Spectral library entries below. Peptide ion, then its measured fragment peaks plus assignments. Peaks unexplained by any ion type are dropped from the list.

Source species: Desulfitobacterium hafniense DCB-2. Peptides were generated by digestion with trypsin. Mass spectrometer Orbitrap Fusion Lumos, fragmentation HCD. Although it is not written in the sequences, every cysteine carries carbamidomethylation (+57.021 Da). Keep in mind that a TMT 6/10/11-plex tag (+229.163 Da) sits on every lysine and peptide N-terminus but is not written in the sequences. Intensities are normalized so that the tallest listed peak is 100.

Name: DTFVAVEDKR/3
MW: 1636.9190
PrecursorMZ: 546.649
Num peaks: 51
112.088 2 immonium R-NH3
120.081 7 immonium F
143.119 3 internal VA-CO
158.093 3 y1-NH3
171.114 2 internal VA
175.120 21 y1
221.130 4 internal TF-CO
230.172 29 intact tag
249.125 3 internal TF
258.181 2 y2-NH3++
266.694 100 y2++
315.695 2 y3-NH3++
317.204 1 a1
324.208 9 y3++
345.200 15 b1
348.194 2 internal TFV
418.253 5 a2
438.264 1 y5++
446.248 17 b2
473.296 1 internal DK
473.783 2 y6++
515.354 6 y2-NH3
523.318 2 y7++
532.381 12 y2
540.648 1 p-H2O+++
540.982 2 p-H2O+++ isotope
541.316 3 p-H2O+++ 2nd isotope
565.323 8 a3
575.307 2 b3-H2O
593.318 36 b3
596.853 2 y8++
597.354 3 y8++ isotope
602.340 1 internal EDK
630.382 5 y3-NH3
647.376 8 y9++
647.410 1 y3
647.878 11 y9++ isotope
664.392 6 a4
692.387 27 b4
735.430 2 a5
759.426 7 y4-NH3
763.424 26 b5
776.452 3 y4
858.495 2 y5-NH3
862.494 6 b6
875.521 3 y5
929.532 4 y6-NH3
946.559 7 y6
991.537 4 b7
1045.627 3 y7
1106.564 14 b8
Match confidence: 99%

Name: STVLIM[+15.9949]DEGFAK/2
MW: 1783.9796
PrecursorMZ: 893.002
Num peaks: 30
120.081 3 immonium F
173.129 4 internal TV-CO
201.124 4 internal TV
230.171 100 intact tag
263.071 6 internal M[+15.9949]D
289.208 17 a1
317.204 36 b1
376.278 48 y1
390.257 20 a2
400.241 11 b2-H2O
418.252 61 b2
447.315 31 y2
489.326 45 a3
499.312 9 b3-H2O
517.321 89 b3
594.386 15 y3
602.410 21 a4
630.405 82 b4
651.406 30 y4
715.494 22 a5
743.490 30 b5
780.449 30 y5
861.006 8 p-CH4SO++
895.475 17 y6
941.555 17 b7-CH4SO
978.512 31 y7-CH4SO
979.516 38 y7-CH4SO isotope
1070.597 10 b8-CH4SO
1091.599 18 y8-CH4SO
1204.685 14 y9-CH4SO
Match confidence: 99%

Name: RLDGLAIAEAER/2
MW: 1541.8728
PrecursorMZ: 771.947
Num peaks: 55
102.055 6 immonium E
112.087 12 immonium R-NH3
157.134 6 internal LA-CO
158.093 19 y1-NH3
171.114 5 internal GL
173.093 12 internal AE-CO
175.120 96 y1
185.129 9 internal LA
201.088 28 internal AE
230.171 40 intact tag
242.151 9 internal GLA
272.125 9 internal AEA
286.141 11 internal LDG
287.136 12 y2-NH3
304.163 6 y2
357.179 7 internal DGLA
358.174 11 y3-NH3
375.201 41 y3
386.274 22 b1
428.269 27 b6++
482.332 9 b2-NH3
484.811 17 b7++
499.357 9 b2
520.330 24 b8++
558.255 5 y5-NH3
575.281 12 y5
584.851 19 b9++
597.359 38 b3-NH3
614.385 51 b3
654.380 22 b4-NH3
671.406 6 b4
688.365 5 y6
756.497 11 a5
759.403 9 y7
762.941 9 p-H2O++
763.434 70 p-NH3++
767.465 31 b5-NH3
784.491 11 b5
827.534 16 a6
838.502 45 b6-NH3
855.529 30 b6
872.488 6 y8
929.508 100 y9
940.619 19 a7
951.586 18 b7-NH3
968.614 12 b7
1011.656 14 a8
1022.622 10 b8-NH3
1027.511 6 y10-NH3
1039.651 13 b8
1044.536 19 y10
1140.698 27 a9
1151.664 8 b9-NH3
1157.620 28 y11
1168.693 21 b9
Match confidence: 99%